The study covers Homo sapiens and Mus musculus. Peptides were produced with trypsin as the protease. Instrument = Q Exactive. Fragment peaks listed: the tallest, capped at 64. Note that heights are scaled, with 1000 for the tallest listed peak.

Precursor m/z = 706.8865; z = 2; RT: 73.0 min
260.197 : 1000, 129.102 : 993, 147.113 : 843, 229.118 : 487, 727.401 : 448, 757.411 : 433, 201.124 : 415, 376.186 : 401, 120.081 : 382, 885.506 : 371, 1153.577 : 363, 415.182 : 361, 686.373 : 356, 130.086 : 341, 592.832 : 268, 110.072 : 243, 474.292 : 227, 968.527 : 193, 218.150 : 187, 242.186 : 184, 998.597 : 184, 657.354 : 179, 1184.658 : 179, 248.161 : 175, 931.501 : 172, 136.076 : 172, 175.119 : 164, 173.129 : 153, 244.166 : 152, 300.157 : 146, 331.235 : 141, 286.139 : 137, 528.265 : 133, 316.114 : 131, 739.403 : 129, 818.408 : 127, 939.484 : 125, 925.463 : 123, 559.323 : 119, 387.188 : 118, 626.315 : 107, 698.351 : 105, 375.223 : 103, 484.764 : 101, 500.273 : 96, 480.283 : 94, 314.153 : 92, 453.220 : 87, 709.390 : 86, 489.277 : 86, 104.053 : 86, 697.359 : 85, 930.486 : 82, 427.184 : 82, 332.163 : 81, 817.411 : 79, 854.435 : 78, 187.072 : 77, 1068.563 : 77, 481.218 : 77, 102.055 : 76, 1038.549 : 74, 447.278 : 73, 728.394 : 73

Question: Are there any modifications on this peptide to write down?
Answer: No, nothing to report.

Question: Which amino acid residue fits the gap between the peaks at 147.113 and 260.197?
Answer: It works out to 113.084, which fits leucine or isoleucine (L/I) (residue mass 113.084).

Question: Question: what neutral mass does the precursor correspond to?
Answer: In daltons, 1411.758, from (m/z − 1.00728) × 2.

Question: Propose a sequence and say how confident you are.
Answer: VEGEIKAPDVDIK (confidence 99%)

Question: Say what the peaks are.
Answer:
y2 260.197
y1-H2O 129.102
y1 147.113
b2 229.118
b7 727.401
y7 757.411
a2 201.124
y8 885.506
b11 1153.577
b4 415.182
y6 686.373
y1-NH3 130.086
y11++ 592.832
y4 474.292
y2-H2O 242.186
y9 998.597
y12++ 657.354
y11 1184.658
internal-GEI 300.157
b3 286.139
b5 528.265
internal-EGE 316.114
y7-H2O 739.403
b9 939.484
a4 387.188
y3 375.223
a5 500.273
b7-H2O 709.390
internal-PDVD 427.184
internal-EG 187.072
imm. E 102.055
b10 1038.549

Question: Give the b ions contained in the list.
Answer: b2, b3, b4, b5, b7, b9, b10 and b11.

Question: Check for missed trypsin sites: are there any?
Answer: 1, located after K6.